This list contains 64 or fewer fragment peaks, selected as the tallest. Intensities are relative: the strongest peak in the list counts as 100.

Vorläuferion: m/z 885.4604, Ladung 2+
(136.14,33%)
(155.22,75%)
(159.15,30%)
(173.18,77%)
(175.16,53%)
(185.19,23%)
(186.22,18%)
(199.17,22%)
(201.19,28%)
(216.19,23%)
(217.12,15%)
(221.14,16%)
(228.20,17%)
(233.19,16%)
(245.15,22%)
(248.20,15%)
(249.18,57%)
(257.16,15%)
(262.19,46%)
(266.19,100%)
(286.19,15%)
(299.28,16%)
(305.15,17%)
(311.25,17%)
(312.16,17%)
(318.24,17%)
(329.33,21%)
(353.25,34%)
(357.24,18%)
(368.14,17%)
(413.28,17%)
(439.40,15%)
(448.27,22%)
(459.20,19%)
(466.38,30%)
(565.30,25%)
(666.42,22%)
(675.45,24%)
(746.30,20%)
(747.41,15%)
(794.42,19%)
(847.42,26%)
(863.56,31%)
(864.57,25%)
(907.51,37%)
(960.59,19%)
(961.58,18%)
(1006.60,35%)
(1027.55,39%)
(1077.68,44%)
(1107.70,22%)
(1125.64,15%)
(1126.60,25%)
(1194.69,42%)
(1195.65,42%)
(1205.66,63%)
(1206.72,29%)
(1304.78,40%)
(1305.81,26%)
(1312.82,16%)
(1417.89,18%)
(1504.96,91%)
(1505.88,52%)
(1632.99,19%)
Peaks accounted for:
175.16	y1
262.19	y2
666.42	y6
794.42	y7
907.51	y8
1006.60	y9
1077.68	y10
1205.66	y11
1304.78	y12
1417.89	y13
1504.96	y14
1632.99	y15
266.19	b2
353.25	b3
466.38	b4
565.30	b5
863.56	b8
245.15	y2-NH3
248.20	b2-H2O
249.18	b2-NH3
448.27	b4-H2O
675.45	b6-H2O
1206.72	y11 isotope
1305.81	y12 isotope
1505.88	y14 isotope
Rank 1: HQSLVQAVLQSSTESR, near certain
Modifications: none; Elemental formula: C73H124N24O27; Mass error: -0.3 ppm; Bonds covered: 12 of 15; Observed mass: 1768.906 Da; Order not shown by the fragments: S11-E14

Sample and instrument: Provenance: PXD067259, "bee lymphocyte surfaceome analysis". The biological material was derived from Apis mellifera. Conditions of this sample: material: hemocytes; extract: cell-surface tryptic shaving peptides. The sample was digested using trypsin. Fragment spectra were generated by HCD and measured on Orbitrap Exploris 240. Low-resolution MS/MS; allow 0.5 m/z on fragment masses.